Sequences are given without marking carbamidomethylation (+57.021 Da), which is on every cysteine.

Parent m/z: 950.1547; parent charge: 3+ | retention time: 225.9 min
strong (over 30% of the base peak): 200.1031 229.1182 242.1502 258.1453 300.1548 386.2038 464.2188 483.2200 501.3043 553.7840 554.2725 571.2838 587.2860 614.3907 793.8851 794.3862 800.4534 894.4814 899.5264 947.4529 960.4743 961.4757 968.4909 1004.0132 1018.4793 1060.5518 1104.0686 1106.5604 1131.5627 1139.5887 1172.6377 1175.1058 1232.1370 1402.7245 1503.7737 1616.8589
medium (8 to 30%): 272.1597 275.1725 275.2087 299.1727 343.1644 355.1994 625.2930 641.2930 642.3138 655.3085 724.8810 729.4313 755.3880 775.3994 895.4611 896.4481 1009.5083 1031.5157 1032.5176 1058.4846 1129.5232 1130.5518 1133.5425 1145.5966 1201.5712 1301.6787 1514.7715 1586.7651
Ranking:
  SGLQNAASIAGM[Dioxidation]VLTTECIVADLPEKK [85%]
  another sequence or form [15%]
Modifications: dioxidation on M12
Formula: C120H206N32O43S2
Error: +2.3 ppm
Cleavages seen: 18 of 26
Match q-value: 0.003
Observed mass: 2847.442 Da
Peak annotations: y2 (275.21); y4 (501.30); y5 (614.39); y7 (800.45); y8 (899.53); y10 (1172.64); y11 (1301.68); y12 (1402.72); y13 (1503.77); y14 (1616.86); y17(2+) (968.49); y18(2+) (1004.01); y19(2+) (1060.55); y20(2+) (1104.07); y21(2+) (1139.59); y22(2+) (1175.11); y23(2+) (1232.14); b3 (258.15); b4 (386.20); b6 (571.28); y4-H2O(2+) (242.15); b5-NH3 (483.22); b7-NH3 (625.29); b10-H2O (895.46); b10-NH3 (896.45); internal-DL (229.12); internal-ASI (272.16); internal-GLQ (299.17); internal-ADL (300.15); internal-PEK (355.20)

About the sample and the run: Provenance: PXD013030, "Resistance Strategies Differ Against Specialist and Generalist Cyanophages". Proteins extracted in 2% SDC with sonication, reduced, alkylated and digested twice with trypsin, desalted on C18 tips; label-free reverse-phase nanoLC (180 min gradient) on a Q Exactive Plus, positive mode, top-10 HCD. Conditions of this sample: organism: Synechococcus; treatment: cyanophage infection. Digest: trypsin. The spectra were recorded with HCD fragmentation.